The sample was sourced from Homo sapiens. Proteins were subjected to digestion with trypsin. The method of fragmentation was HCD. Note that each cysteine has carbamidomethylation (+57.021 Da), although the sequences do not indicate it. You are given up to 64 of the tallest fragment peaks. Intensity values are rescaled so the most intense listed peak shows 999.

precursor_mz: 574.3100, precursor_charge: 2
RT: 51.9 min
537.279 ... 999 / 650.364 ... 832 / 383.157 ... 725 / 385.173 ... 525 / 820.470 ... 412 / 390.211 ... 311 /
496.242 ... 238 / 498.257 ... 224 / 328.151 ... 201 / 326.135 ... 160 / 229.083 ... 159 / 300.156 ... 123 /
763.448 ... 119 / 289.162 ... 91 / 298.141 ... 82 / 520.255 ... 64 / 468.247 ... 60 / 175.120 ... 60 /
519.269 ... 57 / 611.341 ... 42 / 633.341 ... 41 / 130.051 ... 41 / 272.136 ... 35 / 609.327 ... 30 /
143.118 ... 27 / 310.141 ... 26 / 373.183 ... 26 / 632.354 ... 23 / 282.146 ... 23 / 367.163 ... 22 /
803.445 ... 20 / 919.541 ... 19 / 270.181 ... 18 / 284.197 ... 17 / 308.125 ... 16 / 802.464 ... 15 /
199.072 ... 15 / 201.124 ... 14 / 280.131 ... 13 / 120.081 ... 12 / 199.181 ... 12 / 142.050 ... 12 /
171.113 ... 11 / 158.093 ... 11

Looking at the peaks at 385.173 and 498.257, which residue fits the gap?
Difference 113.084, in line with leucine or isoleucine (L/I) (residue mass 113.084).

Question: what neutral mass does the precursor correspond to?
Take the m/z, subtract 1.00728, multiply what remains by 2, and you get 1146.605 Da.

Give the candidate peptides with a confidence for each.
(+42.01)-GEVGLLFTNR
Probability: 0.99

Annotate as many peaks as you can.
immonium F 120.08; internal-GL-CO 143.12; y1-NH3 158.09; internal-GL 171.11; y1 175.12; b2 229.08; internal-VGL 270.18; y2-NH3 272.14; internal-GLL 284.20; y2 289.16; a3 300.16; b3-H2O 310.14; b3 328.15; b4-H2O 367.16; y3-NH3 373.18; b4 385.17; y3 390.21; b5 498.26; y4-H2O 519.27; y4-NH3 520.26; y4 537.28; b6 611.34; y5-H2O 632.35; y5-NH3 633.34; y5 650.36; y6 763.45; y7-H2O 802.46; y7-NH3 803.45; y7 820.47; y8 919.54

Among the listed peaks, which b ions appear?
b2, b3, b4, b5 and b6.

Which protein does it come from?
mRNA turnover protein 4 homolog (MRTO4, Q9UKD2), residues 98 to 107.

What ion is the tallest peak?
m/z 537.279 is labelled y4, which refers to the last 4 residues (FTNR), charge 1+.

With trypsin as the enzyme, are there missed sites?
No, none.